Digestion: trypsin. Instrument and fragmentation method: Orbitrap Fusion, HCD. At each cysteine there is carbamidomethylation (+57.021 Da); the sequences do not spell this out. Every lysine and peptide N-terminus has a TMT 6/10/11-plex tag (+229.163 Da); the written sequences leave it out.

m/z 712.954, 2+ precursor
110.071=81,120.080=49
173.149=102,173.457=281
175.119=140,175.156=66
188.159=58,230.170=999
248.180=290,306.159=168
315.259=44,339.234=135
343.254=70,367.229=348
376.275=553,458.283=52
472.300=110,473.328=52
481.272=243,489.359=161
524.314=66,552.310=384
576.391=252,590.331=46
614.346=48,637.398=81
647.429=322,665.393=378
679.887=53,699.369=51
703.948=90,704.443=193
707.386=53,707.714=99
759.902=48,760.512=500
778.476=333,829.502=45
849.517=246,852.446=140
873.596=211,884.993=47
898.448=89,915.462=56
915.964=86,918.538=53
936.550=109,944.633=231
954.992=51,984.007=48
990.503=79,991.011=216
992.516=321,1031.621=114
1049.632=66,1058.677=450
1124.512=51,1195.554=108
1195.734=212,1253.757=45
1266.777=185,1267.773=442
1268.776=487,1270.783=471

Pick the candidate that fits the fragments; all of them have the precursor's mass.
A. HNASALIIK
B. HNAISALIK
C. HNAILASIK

Answer: C

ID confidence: 99%
Assigned peaks: intact tag 230.170, y_1 376.275, y_5 760.512, y_8 1058.677, b_3 552.310, b_4 665.393, b_1 367.229, b_5 778.476, y_4 647.429, y_3 576.391, b_6 849.517, b_2 481.272, y_7 944.633, y_6 873.596, parent-NH3^2+ 704.443, y_2 489.359, a_1 339.234, b_8-H2O 1031.621, b_7 936.550, parent-H2O^2+ 703.948, a_4 637.398, H immonium 110.071, a_3 524.314, b_8 1049.632, b_7-H2O 918.538